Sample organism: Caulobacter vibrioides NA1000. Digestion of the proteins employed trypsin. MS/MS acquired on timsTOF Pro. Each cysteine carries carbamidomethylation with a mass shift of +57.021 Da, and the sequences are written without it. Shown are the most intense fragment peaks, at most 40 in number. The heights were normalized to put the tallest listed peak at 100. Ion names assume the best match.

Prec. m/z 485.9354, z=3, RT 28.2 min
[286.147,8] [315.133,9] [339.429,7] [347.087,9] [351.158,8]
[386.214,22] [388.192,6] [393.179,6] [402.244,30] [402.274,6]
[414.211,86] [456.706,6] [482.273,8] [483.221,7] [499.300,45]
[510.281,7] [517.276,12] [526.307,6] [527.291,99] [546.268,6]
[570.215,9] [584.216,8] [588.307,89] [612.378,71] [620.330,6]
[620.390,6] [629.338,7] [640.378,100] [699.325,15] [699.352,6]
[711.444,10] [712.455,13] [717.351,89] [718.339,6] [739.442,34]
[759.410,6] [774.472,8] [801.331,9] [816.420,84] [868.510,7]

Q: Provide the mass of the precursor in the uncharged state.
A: 1454.784 Da, where the mass equals 3 times (m/z − 1.00728).

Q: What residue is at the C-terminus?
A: Arginine, i.e. R.

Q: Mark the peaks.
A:
  402.244 y3 +QVR
  517.276 y4 +D
  588.307 y5 +A
  717.351 y6 +E
  816.420 y7 +V
  414.211 b4
  527.291 b5 +I
  640.378 b6 +I
  739.442 b7 +V
  286.147 y5-NH3 2+
  386.214 a4
  499.300 a5
  612.378 a6

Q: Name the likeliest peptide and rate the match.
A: RGAEIIVEADQVR (99%)

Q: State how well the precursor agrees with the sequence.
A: Calculated m/z 485.9353 implies an error of +0.2 ppm.

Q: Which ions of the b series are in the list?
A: b4, b5, b6 and b7.

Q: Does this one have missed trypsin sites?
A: 1, on the C-terminal side of R1.

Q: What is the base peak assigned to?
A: Identity of m/z 640.378: b6 - the first 6 residues (RGAEII), charge 1+.